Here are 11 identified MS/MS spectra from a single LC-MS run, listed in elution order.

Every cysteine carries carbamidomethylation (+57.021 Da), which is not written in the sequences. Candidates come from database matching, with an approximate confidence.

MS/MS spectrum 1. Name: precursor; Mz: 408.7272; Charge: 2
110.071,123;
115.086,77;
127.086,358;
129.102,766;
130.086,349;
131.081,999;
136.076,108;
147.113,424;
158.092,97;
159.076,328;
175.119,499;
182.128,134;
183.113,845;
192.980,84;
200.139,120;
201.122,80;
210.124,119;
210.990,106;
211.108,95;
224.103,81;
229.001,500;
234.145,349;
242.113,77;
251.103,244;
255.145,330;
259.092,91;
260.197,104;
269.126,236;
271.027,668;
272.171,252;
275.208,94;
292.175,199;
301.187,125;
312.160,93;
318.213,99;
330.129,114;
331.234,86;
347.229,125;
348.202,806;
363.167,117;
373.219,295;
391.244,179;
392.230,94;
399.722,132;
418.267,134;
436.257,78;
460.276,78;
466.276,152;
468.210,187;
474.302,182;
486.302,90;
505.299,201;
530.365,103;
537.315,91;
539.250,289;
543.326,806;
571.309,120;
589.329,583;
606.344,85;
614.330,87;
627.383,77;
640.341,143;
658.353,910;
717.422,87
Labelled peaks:
  147.113 y1 +K
  260.197 y2 +I
  331.234 y3 +A
  460.276 y4 +E
  129.102 y1-H2O
  130.086 y1-NH3
  571.309 y5-H2O
  210.124 b2-H2O
  211.108 b2-NH3
  468.210 b4-H2O
  539.250 b5-H2O
  200.139 a2
  399.722 precursor-H2O++
First choice: QVEEAIK
P(correct): 99%
Monoisotopic mass: 815.4389 Da; Stretches of unproven order: Q1-E3
Probably mixed in: SADGLTPR [z=2] - b2 159.076, y1 175.119, y2 272.171, y3 373.219, y4 486.302, y5 543.326, y6 658.353

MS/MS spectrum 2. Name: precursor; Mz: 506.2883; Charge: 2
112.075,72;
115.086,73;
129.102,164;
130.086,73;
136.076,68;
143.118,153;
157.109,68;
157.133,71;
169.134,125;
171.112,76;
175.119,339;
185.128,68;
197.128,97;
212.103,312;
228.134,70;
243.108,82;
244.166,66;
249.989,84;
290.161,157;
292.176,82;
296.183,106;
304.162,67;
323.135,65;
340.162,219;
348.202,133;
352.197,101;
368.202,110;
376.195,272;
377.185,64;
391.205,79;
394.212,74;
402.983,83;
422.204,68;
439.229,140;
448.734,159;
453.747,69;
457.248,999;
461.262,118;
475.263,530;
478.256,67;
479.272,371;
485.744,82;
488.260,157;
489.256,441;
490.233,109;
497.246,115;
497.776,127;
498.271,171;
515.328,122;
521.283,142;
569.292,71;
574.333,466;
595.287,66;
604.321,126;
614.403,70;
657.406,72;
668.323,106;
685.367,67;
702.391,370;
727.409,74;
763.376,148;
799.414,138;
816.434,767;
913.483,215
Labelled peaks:
  175.119 y1 +R
  515.328 y4 +QVL
  727.409 y6 +PD
  497.246 b4
  157.109 y1-H2O
  497.776 precursor-NH3++
First choice: RQPDQVLR
P(correct): 90%
Monoisotopic mass: 1010.5621 Da; Stretches of unproven order: R1-Q2, P3-D4, Q5-L7
Probably mixed in: VPNQVVSNR [z=2] - b2 197.128, y3 376.195, b4 439.229, y4 475.263, y5 574.333, y6 702.391, y7 816.434, y8 913.483

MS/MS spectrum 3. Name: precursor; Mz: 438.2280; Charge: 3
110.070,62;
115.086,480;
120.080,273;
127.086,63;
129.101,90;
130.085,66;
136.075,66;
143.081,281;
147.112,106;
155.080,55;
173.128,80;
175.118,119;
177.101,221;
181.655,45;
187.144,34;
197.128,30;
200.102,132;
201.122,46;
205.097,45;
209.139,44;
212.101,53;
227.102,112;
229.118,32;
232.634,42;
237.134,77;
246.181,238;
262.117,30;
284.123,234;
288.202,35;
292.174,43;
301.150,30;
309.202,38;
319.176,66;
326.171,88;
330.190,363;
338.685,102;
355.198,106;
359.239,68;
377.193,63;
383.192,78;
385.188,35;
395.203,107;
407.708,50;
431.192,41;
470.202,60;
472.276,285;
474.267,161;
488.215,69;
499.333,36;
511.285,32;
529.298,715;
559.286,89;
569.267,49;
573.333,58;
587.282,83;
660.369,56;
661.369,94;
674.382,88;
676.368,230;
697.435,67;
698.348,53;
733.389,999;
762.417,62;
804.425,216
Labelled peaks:
  175.118 y1 +R
  359.239 y3 +IA
  474.267 y4 +D
  573.333 y5 +V
  674.382 y6 +T
  237.134 b2 +HV
  395.203 b4 +AS
  377.193 b4-H2O
  209.139 a2
  110.070 immonium H
First choice: HVASPM[Oxidation]TVDIAR
P(correct): 90%
Monoisotopic mass: 1311.6605 Da; Stretches of unproven order: H1-V2, A3-S4, P5-M6, I10-A11

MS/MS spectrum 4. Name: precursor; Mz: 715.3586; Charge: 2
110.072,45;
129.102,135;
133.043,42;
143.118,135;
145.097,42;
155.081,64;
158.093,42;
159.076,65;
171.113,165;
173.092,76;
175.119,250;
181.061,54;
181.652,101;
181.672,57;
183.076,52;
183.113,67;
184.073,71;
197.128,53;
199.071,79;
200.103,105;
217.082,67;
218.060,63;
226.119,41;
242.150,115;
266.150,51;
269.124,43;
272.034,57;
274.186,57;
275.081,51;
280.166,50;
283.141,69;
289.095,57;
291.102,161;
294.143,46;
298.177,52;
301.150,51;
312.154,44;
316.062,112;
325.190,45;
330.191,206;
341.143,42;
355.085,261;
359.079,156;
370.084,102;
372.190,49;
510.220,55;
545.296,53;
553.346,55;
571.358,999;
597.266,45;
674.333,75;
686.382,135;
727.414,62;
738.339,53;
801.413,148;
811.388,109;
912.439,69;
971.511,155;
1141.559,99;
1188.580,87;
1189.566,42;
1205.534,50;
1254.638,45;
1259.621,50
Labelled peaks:
  175.119 y1 +R
  274.186 y2 +V
  571.358 y5 +PTV
  686.382 y6 +D
  801.413 y7 +D
  971.511 y9 +GL
  1188.580 y11 +GC
  1259.621 y12 +A
  171.113 b2 +VA
  242.150 b3 +A
  158.093 y1-NH3
  553.346 y5-H2O
  143.118 a2
  200.103 internal AAG
  275.081 internal GCG
  280.166 internal PTV-H2O
  289.095 internal AGC
  298.177 internal PTV
  133.043 immonium C(cam)
First choice: VAAGCGLDDPTVVR
P(correct): 99%
Monoisotopic mass: 1428.7031 Da; Stretches of unproven order: V1-A2, G4-C5, G6-L7, P10-V12

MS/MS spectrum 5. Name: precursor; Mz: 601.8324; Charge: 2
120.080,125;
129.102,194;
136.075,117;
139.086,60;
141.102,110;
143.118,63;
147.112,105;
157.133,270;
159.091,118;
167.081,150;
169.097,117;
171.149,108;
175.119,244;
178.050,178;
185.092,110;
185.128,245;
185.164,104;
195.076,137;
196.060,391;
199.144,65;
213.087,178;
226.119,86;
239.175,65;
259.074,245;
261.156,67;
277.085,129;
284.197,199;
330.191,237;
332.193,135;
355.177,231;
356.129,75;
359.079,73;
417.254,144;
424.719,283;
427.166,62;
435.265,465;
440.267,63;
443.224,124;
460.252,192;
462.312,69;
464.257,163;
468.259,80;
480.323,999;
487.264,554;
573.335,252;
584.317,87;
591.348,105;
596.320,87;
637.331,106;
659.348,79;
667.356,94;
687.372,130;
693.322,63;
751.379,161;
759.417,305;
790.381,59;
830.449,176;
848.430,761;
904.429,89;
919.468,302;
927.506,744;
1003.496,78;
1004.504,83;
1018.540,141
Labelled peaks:
  175.119 y1 +R
  591.348 y5
  751.379 y6 +C
  848.430 y7 +P
  424.719 y7++
  919.468 y8 +A
  1018.540 y9 +V
  185.128 b2 +AL
  284.197 b3 +V
  573.335 y5-H2O
  157.133 a2
First choice: ALVAPCTTTIR
P(correct): 99%
Monoisotopic mass: 1201.6489 Da; Stretches of unproven order: A1-L2, T7-I10
Probably mixed in: EM[Oxidation]PAWLQANK [z=2] - y1 147.112, y2 261.156, b2 277.085, y3 332.193, y4 460.252, y6 759.417, y7 830.449, y8 927.506

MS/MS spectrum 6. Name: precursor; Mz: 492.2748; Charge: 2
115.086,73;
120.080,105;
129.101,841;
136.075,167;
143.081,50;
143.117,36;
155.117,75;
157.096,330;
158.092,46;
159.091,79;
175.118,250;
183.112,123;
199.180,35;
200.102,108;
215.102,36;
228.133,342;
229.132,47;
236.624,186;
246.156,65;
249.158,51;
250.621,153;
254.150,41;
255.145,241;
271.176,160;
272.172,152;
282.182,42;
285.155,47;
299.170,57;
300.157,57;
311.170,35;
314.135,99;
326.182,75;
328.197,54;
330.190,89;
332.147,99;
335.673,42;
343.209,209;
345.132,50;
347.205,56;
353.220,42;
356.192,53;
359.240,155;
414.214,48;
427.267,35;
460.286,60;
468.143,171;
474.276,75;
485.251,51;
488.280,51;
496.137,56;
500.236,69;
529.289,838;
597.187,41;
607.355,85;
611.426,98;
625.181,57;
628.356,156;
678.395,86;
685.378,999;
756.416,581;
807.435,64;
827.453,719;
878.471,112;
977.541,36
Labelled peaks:
  175.118 y1 +R
  272.172 y2 +P
  343.209 y3 +A
  529.289 y4 +W
  628.356 y5 +V
  685.378 y6 +G
  756.416 y7 +A
  827.453 y8 +A
  157.096 b2 +GV
  228.133 b3 +A
  299.170 b4 +A
  356.192 b5 +G
  158.092 y1-NH3
  255.145 y2-NH3
  326.182 y3-NH3
  129.101 a2
  271.176 a4
  328.197 a5
  115.086 internal AA-CO
  143.081 internal AA
  200.102 internal AAG
  414.214 internal AGVW
  159.091 immonium W
First choice: GVAAGVWAPR
P(correct): 99%
Monoisotopic mass: 982.5348 Da; Stretches of unproven order: G1-V2
Probably mixed in: HGHPAVAEAFLATR [z=3] - b3 332.147, y3 347.205, y4 460.286, b5 500.236, y5 607.355, y6 678.395, y7 807.435, y8 878.471, y9 977.541

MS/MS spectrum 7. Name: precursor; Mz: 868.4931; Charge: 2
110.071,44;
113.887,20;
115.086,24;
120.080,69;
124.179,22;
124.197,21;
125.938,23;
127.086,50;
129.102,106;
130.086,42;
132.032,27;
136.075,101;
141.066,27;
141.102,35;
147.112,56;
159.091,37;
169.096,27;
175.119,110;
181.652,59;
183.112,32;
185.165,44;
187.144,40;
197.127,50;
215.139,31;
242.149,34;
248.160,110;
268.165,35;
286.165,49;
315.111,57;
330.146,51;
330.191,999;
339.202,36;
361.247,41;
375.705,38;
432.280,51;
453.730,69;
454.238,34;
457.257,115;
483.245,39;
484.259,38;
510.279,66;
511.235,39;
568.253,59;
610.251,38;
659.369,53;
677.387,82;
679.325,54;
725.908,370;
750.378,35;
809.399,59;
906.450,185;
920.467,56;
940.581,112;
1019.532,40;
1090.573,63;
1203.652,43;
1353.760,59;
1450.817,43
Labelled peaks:
  147.112 y1 +K
  248.160 y2 +T
  361.247 y3 +L
  432.280 y4 +A
  940.581 y9
  1353.760 y13
  677.387 y13++
  1450.817 y14 +P
  725.908 y14++
  129.102 y1-H2O
  130.086 y1-NH3
  169.096 b2-H2O
  268.165 b3-H2O
  679.325 b7-H2O
  315.111 internal PGC
  339.202 internal PLQ
  511.235 internal PPGCV
  568.253 internal PPGCVG
First choice: VSVPPGCVGPLQIALTK
P(correct): 90%
Monoisotopic mass: 1734.9702 Da; Stretches of unproven order: V1-V3, P5-V8, G9-I13

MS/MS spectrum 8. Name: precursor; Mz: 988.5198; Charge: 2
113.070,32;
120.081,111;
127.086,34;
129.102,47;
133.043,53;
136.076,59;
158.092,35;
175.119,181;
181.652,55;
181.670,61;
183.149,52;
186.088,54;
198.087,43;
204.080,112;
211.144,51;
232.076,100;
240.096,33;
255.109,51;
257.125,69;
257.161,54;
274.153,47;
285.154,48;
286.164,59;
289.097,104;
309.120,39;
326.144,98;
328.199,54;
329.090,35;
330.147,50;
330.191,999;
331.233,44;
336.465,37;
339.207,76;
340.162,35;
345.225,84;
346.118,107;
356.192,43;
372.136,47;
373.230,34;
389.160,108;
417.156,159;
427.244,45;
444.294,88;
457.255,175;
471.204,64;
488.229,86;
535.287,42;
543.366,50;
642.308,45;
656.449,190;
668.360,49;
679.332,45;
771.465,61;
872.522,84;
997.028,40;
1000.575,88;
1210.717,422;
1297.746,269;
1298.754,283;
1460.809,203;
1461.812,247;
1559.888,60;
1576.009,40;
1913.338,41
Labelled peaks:
  175.119 y1 +R
  345.225 y3 +AV
  444.294 y4 +V
  543.366 y5 +V
  656.449 y6 +L
  771.465 y7 +D
  872.522 y8 +T
  1000.575 y9 +Q
  1210.717 y11 +PI
  1297.746 y12 +S
  1460.809 y13 +Y
  1559.888 y14 +V
  232.076 b2 +CA
  289.097 b3 +G
  346.118 b4 +G
  417.156 b5 +A
  158.092 y1-NH3
  257.161 y2-NH3
  328.199 y3-NH3
  133.043 a1
  204.080 a2
  389.160 a5
  183.149 internal PI-CO
  186.088 internal AGG
  211.144 internal PI
  257.125 internal AGGA
  285.154 internal GGAV
  668.360 internal PIQTDL
  136.076 immonium Y
  1298.754 y12 isotope
  1461.812 y13 isotope
First choice: CAGGAVYSPIQTDLVVAVR
P(correct): 99%
Monoisotopic mass: 1975.0197 Da; Stretches of unproven order: C1-A2, P9-I10, A17-V18

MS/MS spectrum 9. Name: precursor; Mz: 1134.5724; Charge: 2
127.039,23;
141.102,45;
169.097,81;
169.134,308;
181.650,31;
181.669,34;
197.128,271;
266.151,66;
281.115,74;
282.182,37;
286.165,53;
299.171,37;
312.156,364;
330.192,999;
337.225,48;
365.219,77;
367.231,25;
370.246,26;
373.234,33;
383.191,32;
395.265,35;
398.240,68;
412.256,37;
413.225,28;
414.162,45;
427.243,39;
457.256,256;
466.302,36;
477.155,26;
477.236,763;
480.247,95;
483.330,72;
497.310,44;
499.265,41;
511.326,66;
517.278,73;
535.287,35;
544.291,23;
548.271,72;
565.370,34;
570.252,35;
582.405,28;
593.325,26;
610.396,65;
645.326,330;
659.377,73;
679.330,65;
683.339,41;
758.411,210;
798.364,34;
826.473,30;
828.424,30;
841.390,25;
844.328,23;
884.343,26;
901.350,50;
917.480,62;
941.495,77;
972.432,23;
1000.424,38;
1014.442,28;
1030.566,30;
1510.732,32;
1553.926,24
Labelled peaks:
  281.115 y2 +DF
  477.236 y4 +PV
  548.271 y5 +A
  645.326 y6 +P
  758.411 y7 +L
  412.256 b5
  511.326 b6 +V
  610.396 b7 +V
  826.473 b9 +TD
  941.495 b10 +D
  1510.732 b16
  483.330 a6
  266.151 internal PAP
  282.182 internal LPA
  299.171 internal GIGA
  312.156 internal PVD
  365.219 internal PAPV
  383.191 internal APVD
  414.162 internal DPSN
  480.247 internal PAPVD
  570.252 internal PSNDGV
First choice: LGIGAVVTDDPSNDGVLPAPVDF
P(correct): 90%
Monoisotopic mass: 2267.1321 Da; Stretches of unproven order: L1-A5, T8-D9, P11-V16, P20-V21, D22-F23

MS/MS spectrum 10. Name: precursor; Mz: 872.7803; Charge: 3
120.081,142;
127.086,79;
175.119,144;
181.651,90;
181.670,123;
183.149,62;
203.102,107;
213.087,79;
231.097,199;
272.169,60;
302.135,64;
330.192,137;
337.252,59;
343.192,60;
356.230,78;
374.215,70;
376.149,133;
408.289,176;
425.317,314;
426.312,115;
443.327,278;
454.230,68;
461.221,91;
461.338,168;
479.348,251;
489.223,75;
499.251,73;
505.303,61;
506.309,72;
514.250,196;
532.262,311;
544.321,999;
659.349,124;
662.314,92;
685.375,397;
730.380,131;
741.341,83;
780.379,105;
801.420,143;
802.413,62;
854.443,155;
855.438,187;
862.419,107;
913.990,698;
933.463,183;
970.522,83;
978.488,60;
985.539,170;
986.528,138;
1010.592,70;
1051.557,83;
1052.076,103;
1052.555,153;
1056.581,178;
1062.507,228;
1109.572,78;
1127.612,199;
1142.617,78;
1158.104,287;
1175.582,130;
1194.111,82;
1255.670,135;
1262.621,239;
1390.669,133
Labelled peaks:
  175.119 y1 +R
  685.375 y6
  343.192 y6++
  913.990 y17++
  970.522 y18++ +L
  1052.076 y19++ +Y
  1109.572 y20++ +D
  1158.104 y21++ +P
  231.097 b2 +TE
  302.135 b3 +A
  213.087 b2-H2O
  203.102 a2
  376.149 internal PDY
  120.081 immonium F
First choice: TEAPDYLPVVLEFAATVDPEAGRR
P(correct): 90%
Monoisotopic mass: 2615.3231 Da; Stretches of unproven order: T1-E2, P8-D18, P19-R23

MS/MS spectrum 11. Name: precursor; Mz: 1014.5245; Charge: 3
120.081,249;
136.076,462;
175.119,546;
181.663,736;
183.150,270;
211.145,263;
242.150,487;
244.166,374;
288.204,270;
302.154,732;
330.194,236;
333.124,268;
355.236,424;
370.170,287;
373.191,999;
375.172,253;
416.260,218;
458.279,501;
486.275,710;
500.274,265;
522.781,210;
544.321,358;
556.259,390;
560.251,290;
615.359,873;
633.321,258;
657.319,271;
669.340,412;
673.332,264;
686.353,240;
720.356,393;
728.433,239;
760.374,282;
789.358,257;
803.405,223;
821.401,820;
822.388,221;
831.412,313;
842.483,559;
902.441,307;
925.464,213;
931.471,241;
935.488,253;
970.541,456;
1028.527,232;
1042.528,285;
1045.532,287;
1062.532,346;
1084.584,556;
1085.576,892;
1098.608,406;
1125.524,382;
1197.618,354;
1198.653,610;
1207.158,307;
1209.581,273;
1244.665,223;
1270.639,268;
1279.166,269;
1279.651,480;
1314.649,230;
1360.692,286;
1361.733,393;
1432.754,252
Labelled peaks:
  175.119 y1 +R
  288.204 y2 +L
  416.260 y3 +Q
  544.321 y4 +Q
  615.359 y5 +A
  728.433 y6 +I
  842.483 y7 +N
  970.541 y8 +Q
  1084.584 y9 +N
  302.154 b3 +MGL
  373.191 b4 +A
  486.275 b5 +I
  935.488 y17-H2O++
  458.279 a5
  242.150 internal GLA
  355.236 internal GLAI
  370.170 internal PGTN
  136.076 immonium Y
First choice: MGLAIPGTNWIGQAAEAYLNQNIAQQLR
P(correct): 90%
Monoisotopic mass: 3040.5553 Da; Stretches of unproven order: M1-L3, P6-L19
Probably mixed in: GM[Oxidation]QVLTVADLLASDPIGPIEVGEDDLALM[Oxidation]QLTSGSTGSPK [z=4] - y2 244.166, b3 333.124, y7 633.321, y8 720.356, y9 821.401, y12 1209.581

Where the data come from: Sample origin: Mycobacterium tuberculosis H37Rv. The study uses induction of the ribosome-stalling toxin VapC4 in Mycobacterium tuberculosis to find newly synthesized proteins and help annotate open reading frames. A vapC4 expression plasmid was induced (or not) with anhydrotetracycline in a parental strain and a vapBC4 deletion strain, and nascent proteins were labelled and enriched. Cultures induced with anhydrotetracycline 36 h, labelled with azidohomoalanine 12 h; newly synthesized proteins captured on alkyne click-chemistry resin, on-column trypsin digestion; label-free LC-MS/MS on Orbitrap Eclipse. Protease for the digest: trypsin. Acquisition was done on Orbitrap Eclipse.